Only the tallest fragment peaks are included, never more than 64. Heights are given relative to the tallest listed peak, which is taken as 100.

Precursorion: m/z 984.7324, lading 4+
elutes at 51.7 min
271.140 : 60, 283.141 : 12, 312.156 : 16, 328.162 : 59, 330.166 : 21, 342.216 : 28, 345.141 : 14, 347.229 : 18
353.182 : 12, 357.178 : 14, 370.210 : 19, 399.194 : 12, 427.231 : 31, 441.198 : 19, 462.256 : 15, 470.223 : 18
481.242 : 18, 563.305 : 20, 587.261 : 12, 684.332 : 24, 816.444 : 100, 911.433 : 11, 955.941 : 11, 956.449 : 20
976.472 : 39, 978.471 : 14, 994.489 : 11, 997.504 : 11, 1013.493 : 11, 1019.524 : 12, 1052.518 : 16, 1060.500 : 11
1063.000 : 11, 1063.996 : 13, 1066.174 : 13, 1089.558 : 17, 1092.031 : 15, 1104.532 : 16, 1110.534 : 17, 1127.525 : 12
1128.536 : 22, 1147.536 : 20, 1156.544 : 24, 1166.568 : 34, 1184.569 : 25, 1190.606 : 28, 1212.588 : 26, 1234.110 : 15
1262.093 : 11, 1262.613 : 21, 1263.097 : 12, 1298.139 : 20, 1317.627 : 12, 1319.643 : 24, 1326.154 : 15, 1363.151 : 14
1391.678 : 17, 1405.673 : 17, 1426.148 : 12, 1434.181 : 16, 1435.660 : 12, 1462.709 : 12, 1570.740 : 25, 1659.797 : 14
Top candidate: [Carbamidomethyl]-VGNVQELSELSEQVLETLHDAMHETLC[Carbamidomethyl]PGVTDISK (0.70) / none of these (0.30)
Observed mass: 3934.900 Da
Peaks accounted for: GNV internal (271.140) | ELS-H2O internal (312.156) | b3 (328.162) | ELS internal (330.166) | SEQ internal (345.141) | y3 (347.229) | VQE internal (357.178) | b4 (427.231) | y4 (462.256) | PGVTD internal (470.223) | ETLH internal (481.242) | y5 (563.305) | b6 (684.332) | y8 (816.444) | y17++ (955.941) | y17++ iso1 (956.449) | y9 (976.472) | b9 (1013.493) | y19++ (1063.000) | y10 (1089.558) | y20++ (1127.525) | b21-NH3++ (1166.568) | y11 (1190.606) | y12 (1319.643) | y25++ (1405.673) | y14-NH3 (1570.740)

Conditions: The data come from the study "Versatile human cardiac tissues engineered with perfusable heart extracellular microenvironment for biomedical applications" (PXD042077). The specimen is from Sus scrofa domesticus. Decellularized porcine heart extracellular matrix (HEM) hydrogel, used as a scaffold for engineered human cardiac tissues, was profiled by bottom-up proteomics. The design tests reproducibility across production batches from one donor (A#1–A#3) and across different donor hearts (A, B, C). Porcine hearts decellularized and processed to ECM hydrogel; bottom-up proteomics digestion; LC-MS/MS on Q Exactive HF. Sample conditions: material: decellularized heart extracellular matrix hydrogel. Enzyme: trypsin. Acquisition: HCD on Q Exactive HF.